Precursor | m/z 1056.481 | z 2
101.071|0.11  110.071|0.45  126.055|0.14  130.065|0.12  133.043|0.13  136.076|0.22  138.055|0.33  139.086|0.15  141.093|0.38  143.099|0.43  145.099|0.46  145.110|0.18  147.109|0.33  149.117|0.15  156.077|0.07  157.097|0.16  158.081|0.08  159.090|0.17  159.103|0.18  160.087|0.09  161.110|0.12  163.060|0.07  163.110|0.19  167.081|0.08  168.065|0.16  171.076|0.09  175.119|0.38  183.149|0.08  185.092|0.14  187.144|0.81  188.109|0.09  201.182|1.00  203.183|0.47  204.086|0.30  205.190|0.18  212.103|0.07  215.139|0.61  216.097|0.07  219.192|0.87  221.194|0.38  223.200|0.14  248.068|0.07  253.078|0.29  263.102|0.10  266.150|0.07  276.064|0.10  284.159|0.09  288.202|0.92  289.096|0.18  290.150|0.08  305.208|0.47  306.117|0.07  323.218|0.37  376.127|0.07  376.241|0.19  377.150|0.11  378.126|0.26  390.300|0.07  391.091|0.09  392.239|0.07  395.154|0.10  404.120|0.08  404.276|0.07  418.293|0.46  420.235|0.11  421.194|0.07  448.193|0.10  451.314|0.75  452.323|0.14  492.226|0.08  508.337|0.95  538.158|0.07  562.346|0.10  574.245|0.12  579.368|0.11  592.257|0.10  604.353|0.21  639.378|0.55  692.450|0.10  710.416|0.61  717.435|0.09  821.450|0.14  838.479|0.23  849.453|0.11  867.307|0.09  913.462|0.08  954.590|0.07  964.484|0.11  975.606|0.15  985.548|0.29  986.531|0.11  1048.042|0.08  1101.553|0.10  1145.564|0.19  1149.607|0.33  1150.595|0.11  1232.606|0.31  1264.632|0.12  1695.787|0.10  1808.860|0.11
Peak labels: 451.314 (y1 +K(+304.21)), 508.337 (y2 +G), 639.378 (y3 +M), 710.416 (y4 +A), 838.479 (y5 +Q), 985.548 (y6 +F), 1145.564 (y7 +C(+57.02)), 1232.606 (y8 +S), 215.139 (b2 +TL), 592.257 (b5 +FDD), 821.450 (y5-NH3), 574.245 (b5-H2O), 187.144 (a2), 376.127 (C(+57.02)QS internal), 378.126 (FDD internal), 391.091 (DDC(+57.02) internal), 404.120 (DC(+57.02)Q internal), 538.158 (FDDC(+57.02) internal), 101.071 (Imm-Q), 133.043 (Imm-C(cam))
Call: TLFDDC(+57.02)QSC(+57.02)FQAMGK(+304.21)
Confidence: 0.99
Mods: carbamidomethylation on C6, carbamidomethylation on C9 and an iTRAQ 8-plex tag on K15; Chemical formula: C82[13C]7H138N23[15N]O29S3; Calculated mass: 2110.9429 Da; Cleavages seen: 10 of 14; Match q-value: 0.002; Precursor neutral mass: 2110.947 Da; Residues whose order the peaks leave open: T1-L2, F3-D5, C6-Q7

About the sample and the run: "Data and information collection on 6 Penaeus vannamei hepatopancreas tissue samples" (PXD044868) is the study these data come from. The specimen is from Penaeus vannamei. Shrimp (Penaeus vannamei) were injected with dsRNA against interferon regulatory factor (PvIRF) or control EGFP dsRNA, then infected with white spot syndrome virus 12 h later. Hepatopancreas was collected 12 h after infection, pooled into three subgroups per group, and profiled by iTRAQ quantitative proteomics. Conditions of this sample: material: hepatopancreas; treatment: white spot syndrome virus infection; time: 12 h post infection. Peptides were generated by digestion with trypsin. Acquisition was done on Q Exactive HF.